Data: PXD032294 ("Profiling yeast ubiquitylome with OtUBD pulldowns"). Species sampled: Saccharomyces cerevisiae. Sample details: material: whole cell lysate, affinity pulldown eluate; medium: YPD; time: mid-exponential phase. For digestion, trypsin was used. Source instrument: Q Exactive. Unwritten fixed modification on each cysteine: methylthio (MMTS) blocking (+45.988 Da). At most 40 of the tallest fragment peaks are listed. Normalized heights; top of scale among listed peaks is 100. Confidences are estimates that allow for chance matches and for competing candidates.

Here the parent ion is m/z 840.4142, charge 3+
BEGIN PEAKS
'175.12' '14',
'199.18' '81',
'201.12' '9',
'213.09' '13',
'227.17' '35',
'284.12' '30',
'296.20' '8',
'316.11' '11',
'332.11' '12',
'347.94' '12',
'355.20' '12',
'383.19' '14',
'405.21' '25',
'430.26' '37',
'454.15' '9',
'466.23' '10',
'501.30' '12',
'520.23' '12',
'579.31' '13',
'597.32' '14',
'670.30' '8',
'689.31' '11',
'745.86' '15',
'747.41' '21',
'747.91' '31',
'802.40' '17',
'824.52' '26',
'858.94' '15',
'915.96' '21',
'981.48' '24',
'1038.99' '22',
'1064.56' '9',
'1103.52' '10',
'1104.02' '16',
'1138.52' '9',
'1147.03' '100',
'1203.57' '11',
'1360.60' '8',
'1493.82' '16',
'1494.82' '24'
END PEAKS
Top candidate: LLSEDMNLLIINEETRDDTER, probability 99%
Molecular formula: C104H175N29O41S | Explained intensity: 59% | Bond coverage: 12 of 20 | Protein's organism: Saccharomyces cerevisiae | Observed mass: 2518.221 Da | Order not shown by the fragments: I10-D17, T19-E20
Matched peaks: 1147.03 = y19^2, 199.18 = a2, 227.17 = b2, 405.21 = y3, 981.48 = y16^2, 1038.99 = y17^2, 915.96 = y15^2, 802.40 = y13^2, 1104.02 = y18^2+i, 745.86 = y12^2, 858.94 = y14^2, 175.12 = y1, 332.11 = int. SED, 520.23 = y4, 689.31 = b6, 1203.57 = y20^2, 1103.52 = y18^2, 1138.52 = y19-17^2, 201.12 = int. LS, 1360.60 = y11-17, 296.20 = b3-18